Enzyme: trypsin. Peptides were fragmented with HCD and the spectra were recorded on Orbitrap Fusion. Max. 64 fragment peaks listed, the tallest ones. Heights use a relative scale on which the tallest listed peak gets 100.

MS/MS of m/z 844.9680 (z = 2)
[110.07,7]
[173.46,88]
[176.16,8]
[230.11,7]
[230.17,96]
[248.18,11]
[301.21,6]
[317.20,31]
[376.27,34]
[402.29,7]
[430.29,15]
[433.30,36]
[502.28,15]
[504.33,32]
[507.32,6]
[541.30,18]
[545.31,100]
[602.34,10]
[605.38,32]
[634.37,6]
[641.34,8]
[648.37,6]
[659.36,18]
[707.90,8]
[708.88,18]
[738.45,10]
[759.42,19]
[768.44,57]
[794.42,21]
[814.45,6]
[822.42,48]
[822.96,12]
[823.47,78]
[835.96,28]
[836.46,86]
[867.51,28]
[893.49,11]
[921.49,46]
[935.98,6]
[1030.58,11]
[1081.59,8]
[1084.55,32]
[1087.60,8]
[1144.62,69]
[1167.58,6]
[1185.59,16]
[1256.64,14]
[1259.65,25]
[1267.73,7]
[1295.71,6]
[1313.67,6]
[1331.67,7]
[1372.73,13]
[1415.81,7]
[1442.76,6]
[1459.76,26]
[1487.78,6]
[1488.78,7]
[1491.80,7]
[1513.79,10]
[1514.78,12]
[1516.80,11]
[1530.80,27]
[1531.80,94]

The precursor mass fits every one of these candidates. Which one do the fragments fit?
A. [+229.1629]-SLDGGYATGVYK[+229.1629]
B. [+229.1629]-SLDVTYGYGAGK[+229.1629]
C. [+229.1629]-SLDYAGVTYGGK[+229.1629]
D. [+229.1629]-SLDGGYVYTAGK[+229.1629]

D, peptide [+229.1629]-SLDGGYVYTAGK[+229.1629].

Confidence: confident, 99%
Peaks accounted for: y1+ = 376.27; y2+ = 433.30; y3+ = 504.33; y4+ = 605.38; y5+ = 768.44; y6+ = 867.51; y7+ = 1030.58; y8+ = 1087.60; y9+ = 1144.62; y10+ = 1259.65; y11+ = 1372.73; b1+ = 317.20; b2+ = 430.29; b3+ = 545.31; b4+ = 602.34; b5+ = 659.36; b6+ = 822.42; b7+ = 921.49; b8+ = 1084.55; b9+ = 1185.59; b10+ = 1256.64; b9-H2O+ = 1167.58; a2+ = 402.29; a6+ = 794.42; a7+ = 893.49; parent-H2O++ = 835.96; parent-NH3++ = 836.46; int TAG = 230.11; cleaved tag = 230.17